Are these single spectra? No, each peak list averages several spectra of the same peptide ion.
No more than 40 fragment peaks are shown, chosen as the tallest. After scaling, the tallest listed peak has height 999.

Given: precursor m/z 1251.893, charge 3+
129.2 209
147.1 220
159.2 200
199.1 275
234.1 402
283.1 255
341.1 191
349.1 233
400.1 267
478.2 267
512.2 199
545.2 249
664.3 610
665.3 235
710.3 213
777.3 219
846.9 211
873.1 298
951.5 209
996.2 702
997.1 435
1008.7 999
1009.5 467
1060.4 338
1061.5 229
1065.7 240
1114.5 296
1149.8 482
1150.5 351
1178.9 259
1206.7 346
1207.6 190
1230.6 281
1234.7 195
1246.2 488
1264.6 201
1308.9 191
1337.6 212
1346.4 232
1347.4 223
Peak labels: 147.1 [y1] | 234.1 [y2] | 349.1 [y3] | 478.2 [y4] | 664.3 [y5] | 777.3 [y6] | 1060.4 [y9] | 1008.7 [y17++] | 1065.7 [y18++] | 1149.8 [y20++] | 1206.7 [y21++] | 1264.6 [y22++] | 199.1 [b2] | 400.1 [b4] | 710.3 [b6] | 545.2 [b5-H2O] | 159.2 [imm W] | 665.3 [y5 M+1] | 1061.5 [y9 M+1]
Assignment: TPNSYM(ox)LQQFDN(deam)PANPQVHYETTGPEIWEDSK (less likely, 30%) / TPNSYM(ox)LQQFDNPAN(deam)PQVHYETTGPEIWEDSK (less likely, 25%) / TPNSYM(ox)LQQ(deam)FDNPANPQVHYETTGPEIWEDSK (less likely, 20%) / TPNSYM(ox)LQQFDNPANPQ(deam)VHYETTGPEIWEDSK (less likely, 15%)
The fragments leave the site open.

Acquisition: Taxon: Zea mays. Precursors were fragmented using HCD. MS2 resolution: low (0.5 m/z tolerance).